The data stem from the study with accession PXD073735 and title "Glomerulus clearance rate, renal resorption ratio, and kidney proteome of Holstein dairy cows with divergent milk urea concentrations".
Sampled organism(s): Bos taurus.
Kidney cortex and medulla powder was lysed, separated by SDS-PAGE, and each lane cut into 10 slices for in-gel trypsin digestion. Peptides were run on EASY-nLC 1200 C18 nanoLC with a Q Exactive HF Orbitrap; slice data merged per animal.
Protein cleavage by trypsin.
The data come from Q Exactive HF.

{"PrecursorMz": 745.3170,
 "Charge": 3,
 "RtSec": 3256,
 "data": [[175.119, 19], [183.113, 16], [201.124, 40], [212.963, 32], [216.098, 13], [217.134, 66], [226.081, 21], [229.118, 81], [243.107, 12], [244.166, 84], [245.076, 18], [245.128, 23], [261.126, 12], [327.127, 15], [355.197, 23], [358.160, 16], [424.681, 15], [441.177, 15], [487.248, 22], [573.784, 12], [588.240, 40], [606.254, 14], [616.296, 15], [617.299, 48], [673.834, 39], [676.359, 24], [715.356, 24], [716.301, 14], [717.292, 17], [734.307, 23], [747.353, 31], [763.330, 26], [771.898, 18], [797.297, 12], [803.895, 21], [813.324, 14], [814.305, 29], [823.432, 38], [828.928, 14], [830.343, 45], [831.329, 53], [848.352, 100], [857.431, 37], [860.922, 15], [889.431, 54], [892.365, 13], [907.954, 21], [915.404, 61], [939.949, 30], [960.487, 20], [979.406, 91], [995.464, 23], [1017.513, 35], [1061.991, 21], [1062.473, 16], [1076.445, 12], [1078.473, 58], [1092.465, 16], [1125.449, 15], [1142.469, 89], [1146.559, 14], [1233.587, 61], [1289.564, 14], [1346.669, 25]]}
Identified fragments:
226.081,b2-NH3
243.107,b2
244.166,y2
327.127,b3-NH3
355.197,y3-H2O
441.177,b4-NH3
487.248,y4
588.240,b5-NH3
616.296,y5
716.301,b6-H2O
717.292,b6-NH3
734.307,b6
763.330,y6
830.343,b7-H2O
831.329,b7-NH3
848.352,b7
892.365,y7
915.404,y8-CH4SO
979.406,y8
1078.473,y9-CH4SO
1092.465,b9
1125.449,y9-NH3
1142.469,y9
Top hit: QNTNFENPFYSEM[+15.9949]ENEPK
Chance of being right: 0.99
Modified residues: oxidation on M13 | Molecular formula: C96H136N24O36S | Theoretical neutral mass: 2232.9270 Da | Mass error: +1.0 ppm | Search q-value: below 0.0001 | From protein: Low-density lipoprotein receptor-related protein 2 (LRP2, F1N6H1) | Position in protein: 4585-4602 | Neutral mass: 2232.929 Da